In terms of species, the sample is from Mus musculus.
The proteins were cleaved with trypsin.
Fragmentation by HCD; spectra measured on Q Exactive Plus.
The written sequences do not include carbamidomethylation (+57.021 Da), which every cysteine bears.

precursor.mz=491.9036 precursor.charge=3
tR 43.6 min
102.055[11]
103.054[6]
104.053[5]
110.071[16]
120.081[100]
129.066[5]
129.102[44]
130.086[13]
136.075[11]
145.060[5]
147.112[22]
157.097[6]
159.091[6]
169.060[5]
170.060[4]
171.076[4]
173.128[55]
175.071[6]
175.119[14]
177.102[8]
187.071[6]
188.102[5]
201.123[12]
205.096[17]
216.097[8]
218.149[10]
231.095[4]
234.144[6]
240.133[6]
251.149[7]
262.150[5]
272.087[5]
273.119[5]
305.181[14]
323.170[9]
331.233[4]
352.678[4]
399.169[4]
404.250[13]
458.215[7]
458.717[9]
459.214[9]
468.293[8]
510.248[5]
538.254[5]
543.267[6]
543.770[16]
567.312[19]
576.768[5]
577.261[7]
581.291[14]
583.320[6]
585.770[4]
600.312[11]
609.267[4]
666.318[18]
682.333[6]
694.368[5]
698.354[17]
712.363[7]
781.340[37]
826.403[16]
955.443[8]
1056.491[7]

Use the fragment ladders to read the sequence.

The precursor at m/z 491.9036 with charge 3+ has a neutral mass of 1472.689 Da.

y ions, from the C-terminus, starting at water plus a proton (19.018):
y1 147.112: +128.094 = K
y2 218.149: +71.037 = A
y3 331.233: +113.084 = L/I
y4 468.293: +137.060 = H
y5 583.320: +115.027 = D
y6 712.363: +129.043 = E
y7 826.403: +114.040 = N
y8 955.443: +129.040 = E
y9 1056.491: +101.048 = T
The gap from the last y ion to the whole peptide (MH+) is 417.21, which corresponds to an unassigned stretch

Reading, N- to C-terminus: {417.21}TENEDHLAK (unresolved stretches are given as masses). L = Leu or Ile.

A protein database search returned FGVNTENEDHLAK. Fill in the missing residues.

The gap of 417.21 is FGVN, calculated 417.201.
Peptide mass: 1472.690 Da (calculated).

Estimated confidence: 0.99
Identified fragments:
y1	147.112
y2	218.149
y3	331.233
y4	468.293
y5	583.320
y6	712.363
y7	826.403
y8	955.443
y9	1056.491
y10^2+	585.770
b2	205.096
y1-H2O	129.102
y1-NH3	130.086
y2-NH3	201.123
y10-H2O^2+	576.768
y10-NH3^2+	577.261
a2	177.102
imm. E	102.055
imm. H	110.071
imm. F	120.081